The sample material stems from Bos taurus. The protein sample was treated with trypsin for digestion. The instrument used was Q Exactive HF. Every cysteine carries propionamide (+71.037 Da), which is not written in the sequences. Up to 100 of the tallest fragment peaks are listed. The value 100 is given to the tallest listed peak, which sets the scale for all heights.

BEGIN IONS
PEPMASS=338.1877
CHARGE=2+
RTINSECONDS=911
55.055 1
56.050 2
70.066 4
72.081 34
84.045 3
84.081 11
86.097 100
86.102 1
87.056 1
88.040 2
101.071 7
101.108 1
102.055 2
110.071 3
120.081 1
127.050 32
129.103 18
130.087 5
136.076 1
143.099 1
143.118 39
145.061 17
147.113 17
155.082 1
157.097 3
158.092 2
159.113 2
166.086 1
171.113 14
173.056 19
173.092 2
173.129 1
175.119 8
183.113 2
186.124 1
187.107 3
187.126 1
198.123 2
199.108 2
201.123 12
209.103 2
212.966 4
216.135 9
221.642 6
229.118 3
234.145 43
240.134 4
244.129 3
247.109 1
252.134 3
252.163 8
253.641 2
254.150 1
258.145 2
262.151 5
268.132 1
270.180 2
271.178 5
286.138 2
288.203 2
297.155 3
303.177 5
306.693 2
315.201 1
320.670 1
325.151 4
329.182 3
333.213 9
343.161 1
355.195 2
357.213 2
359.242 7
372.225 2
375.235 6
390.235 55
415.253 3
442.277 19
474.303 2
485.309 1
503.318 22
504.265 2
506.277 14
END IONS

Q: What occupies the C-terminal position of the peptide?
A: Residue: lysine (K).

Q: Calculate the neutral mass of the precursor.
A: The neutral mass is 674.361 Da, from (m/z − 1.00728) × 2.

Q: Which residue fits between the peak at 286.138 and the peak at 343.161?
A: Gap of 57.023 observed, consistent with residue mass 57.021 for glycine (G).

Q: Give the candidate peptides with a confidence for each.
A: GDLGVSK, 0.99

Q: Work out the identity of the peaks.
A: 147.11: y1 +K, 234.15: y2 +S, 333.21: y3 +V, 390.24: y4 +G, 503.32: y5 +L, 252.16: y5^2, 173.06: b2 +GD, 286.14: b3 +L, 343.16: b4 +G, 129.10: y1-18, 130.09: y1-17, 216.14: y2-18, 315.20: y3-18, 372.23: y4-18, 187.11: y4-17^2, 485.31: y5-18, 268.13: b3-18, 325.15: b4-18, 145.06: a2, 258.15: a3, 329.18: p-18^2, 143.12: internal LG-28, 157.10: internal GV, 171.11: internal LG, 201.12: internal DL-28, 229.12: internal DL, 244.13: internal GVS, 270.18: internal LGV, 357.21: internal LGVS, 72.08: imm(V), 84.08: imm(K-17), 86.10: imm(L/I), 88.04: imm(D), 101.11: imm(K)

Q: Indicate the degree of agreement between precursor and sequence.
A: The calculated m/z is 338.1872, so the error is +1.4 ppm.

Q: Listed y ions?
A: y1, y2, y3, y4 and y5.

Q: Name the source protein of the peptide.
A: Amine oxidase (AOC1, Q3MHQ1), residues 294 to 300.